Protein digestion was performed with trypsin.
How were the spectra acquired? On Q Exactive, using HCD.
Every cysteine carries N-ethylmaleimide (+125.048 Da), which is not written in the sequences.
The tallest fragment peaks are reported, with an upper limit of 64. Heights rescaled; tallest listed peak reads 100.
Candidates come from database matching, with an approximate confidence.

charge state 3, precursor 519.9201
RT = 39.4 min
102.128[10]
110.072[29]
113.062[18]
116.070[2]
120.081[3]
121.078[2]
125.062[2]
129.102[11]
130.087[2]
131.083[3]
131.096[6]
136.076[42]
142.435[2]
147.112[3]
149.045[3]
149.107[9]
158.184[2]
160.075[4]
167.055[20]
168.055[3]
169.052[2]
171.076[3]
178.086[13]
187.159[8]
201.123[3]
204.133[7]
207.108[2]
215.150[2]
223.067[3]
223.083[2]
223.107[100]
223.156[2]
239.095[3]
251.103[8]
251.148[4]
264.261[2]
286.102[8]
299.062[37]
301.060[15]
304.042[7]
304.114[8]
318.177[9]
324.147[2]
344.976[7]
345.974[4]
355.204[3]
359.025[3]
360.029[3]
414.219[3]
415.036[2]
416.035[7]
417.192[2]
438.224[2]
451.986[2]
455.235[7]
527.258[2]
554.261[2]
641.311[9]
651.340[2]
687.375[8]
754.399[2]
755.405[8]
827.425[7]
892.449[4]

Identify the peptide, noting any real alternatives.
SYSTDIHLWHNGK
Chance of being right: 99%

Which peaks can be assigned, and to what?
147.112 -> y1 +K, 204.133 -> y2 +G, 318.177 -> y3 +N, 455.235 -> y4 +H, 641.311 -> y5 +W, 754.399 -> y6 +L, 251.103 -> b2 +SY, 129.102 -> y1-18, 130.087 -> y1-17, 223.107 -> a2, 223.156 -> internal-IH-28, 251.148 -> internal-IH, 286.102 -> internal-STD-18, 304.114 -> internal-STD, 324.147 -> internal-WH, 110.072 -> immonium H, 136.076 -> immonium Y

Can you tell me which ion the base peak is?
The ion a2 gives the peak at m/z 223.107; it corresponds to the first 2 residues (SY), charge 1+, minus CO.

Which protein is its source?
N-acetylneuraminate epimerase (nanM, Q8X554), residues 303 to 315.

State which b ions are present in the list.
b2.

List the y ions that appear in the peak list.
y1, y2, y3, y4, y5 and y6.